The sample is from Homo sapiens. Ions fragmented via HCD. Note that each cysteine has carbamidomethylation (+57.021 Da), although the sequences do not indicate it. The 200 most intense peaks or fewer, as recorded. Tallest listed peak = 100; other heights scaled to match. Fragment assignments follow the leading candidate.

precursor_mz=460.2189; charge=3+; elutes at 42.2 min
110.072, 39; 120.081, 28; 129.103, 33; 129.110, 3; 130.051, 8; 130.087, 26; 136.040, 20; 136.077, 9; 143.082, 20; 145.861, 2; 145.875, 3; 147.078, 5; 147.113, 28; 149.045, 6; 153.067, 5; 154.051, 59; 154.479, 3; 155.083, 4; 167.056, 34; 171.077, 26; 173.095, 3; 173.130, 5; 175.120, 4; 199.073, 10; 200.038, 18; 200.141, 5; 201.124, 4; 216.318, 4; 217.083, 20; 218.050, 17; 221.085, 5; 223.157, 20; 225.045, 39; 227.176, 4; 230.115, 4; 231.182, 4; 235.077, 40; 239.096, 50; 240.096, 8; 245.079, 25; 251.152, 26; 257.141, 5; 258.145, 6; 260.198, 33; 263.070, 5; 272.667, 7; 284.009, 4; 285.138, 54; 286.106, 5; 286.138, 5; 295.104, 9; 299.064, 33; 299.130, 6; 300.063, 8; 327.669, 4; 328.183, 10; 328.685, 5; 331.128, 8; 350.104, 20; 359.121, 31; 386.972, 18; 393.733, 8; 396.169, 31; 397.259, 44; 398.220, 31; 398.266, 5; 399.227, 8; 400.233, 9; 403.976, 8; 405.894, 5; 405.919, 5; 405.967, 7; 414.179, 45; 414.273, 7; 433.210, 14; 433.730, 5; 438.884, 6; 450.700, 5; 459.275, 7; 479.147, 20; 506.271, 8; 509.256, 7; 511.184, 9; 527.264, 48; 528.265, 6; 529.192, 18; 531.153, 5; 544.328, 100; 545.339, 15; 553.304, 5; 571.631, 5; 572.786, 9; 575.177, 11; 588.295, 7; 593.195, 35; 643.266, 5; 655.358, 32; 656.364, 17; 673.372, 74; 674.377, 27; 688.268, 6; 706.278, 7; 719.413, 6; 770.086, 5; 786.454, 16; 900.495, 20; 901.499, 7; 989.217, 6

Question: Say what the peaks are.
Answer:
147.113,y1+
260.198,y2+
397.259,y3+
544.328,y4+
272.667,y4++
673.372,y5+
786.454,y6+
393.733,y6++
900.495,y7+
572.786,y9++
235.077,b2+
350.104,b3+
479.147,b4+
593.195,b5+
706.278,b6+
129.103,y1-H2O+
130.087,y1-NH3+
655.358,y5-H2O+
328.183,y5-H2O++
506.271,y8-H2O++
171.077,b2-CH4SO+
286.106,b3-CH4SO+
529.192,b5-CH4SO+
575.177,b5-H2O+
688.268,b6-H2O+
438.884,precursor-CH4SO+++
359.121,internal-DEN
396.169,internal-EFH-H2O
398.220,internal-FHI
414.179,internal-EFH
527.264,internal-LEFH
110.072,imm(H)
120.081,imm(F)
328.685,y5-H2O++ 13C
398.266,y3+ 13C
399.227,internal-FHI 13C
528.265,internal-LEFH 13C
656.364,y5-H2O+ 13C
674.377,y5+ 13C
901.499,y7+ 13C

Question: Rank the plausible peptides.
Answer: {"SM(+15.99)DENLEFHIK": "secure, 99%"}